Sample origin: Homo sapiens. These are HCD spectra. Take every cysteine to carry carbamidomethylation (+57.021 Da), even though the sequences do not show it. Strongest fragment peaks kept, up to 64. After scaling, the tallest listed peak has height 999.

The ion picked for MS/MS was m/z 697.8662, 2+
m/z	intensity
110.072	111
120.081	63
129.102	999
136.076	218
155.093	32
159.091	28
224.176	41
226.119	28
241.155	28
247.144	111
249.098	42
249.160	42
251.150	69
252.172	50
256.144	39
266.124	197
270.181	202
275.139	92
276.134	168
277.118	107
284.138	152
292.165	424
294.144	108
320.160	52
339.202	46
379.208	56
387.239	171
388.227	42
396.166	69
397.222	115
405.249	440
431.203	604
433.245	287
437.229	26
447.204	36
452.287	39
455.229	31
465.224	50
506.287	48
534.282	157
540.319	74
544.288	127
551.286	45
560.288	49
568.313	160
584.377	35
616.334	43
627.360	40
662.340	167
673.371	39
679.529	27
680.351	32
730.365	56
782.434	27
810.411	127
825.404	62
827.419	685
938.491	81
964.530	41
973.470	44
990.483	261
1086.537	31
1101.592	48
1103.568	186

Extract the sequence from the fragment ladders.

Precursor: m/z 697.8662; charge: 2+; neutral mass: 1393.718 Da.

y fragments, read from the C-terminus, starting with one water and one proton (19.018):
y2 294.144: +275.126 = a gap that may be F + Q, or K + M(+15.99) (this step gives no order)
y3 431.203: +137.059 = H
y4 544.288: +113.085 = L/I
y5 730.365: +186.077 = W
y6 827.419: +97.054 = P
y7 990.483: +163.064 = Y
y8 1103.568: +113.085 = L/I
How far from the last y ion to MH+? 291.16 = a gap that may be K + Y (this step gives no order)

b ladder (N-terminus first), start = proton (1.007):
b2 292.165: +291.158 = a gap that may be K + Y (this step gives no order)
b3 405.249: +113.084 = L/I
b4 568.313: +163.064 = Y
b(n) 964.530: +396.217 = an unread stretch
b(n) 1101.592: +137.062 = H
Remaining mass between the last b ion and MH+ - H2O: 275.12 = a gap that may be F + Q, or K + M(+15.99) (this step gives no order)

The steps fix [291.158 Da]LYPWLH[275.126 Da], where a mass stands for residues that they leave open. Each L may be isoleucine.

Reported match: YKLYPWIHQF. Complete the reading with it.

- YK: calculated 291.158, observed 291.158
- QF: calculated 275.127, observed 275.126
Calculated mass 1393.718 Da; observed 1393.718 Da.

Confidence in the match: 0.99
Fragment ions:
y6: 827.419
y3: 431.203
b3: 405.249
b2: 292.165
y7: 990.483
Y immonium: 136.076
internal HQ: 266.124
y8: 1103.568
b3-18: 387.239
y2-18: 276.134
internal PWIHQ: 662.340
b4: 568.313
internal PWIH: 534.282
internal PW: 284.138
y4: 544.288
internal PWI: 397.222
H immonium: 110.072
y2: 294.144
y2-17: 277.118
b2-17: 275.139
a4: 540.319
internal IH: 251.150
F immonium: 120.081
internal IHQ: 379.208
y5: 730.365
internal LYPW: 560.288
b8: 1101.592
b4-17: 551.286
y9^2: 616.334
b3-17: 388.227
b7: 964.530
internal PW-28: 256.144
internal YPW: 447.204
y8-17: 1086.537
W immonium: 159.091
internal WIH: 437.229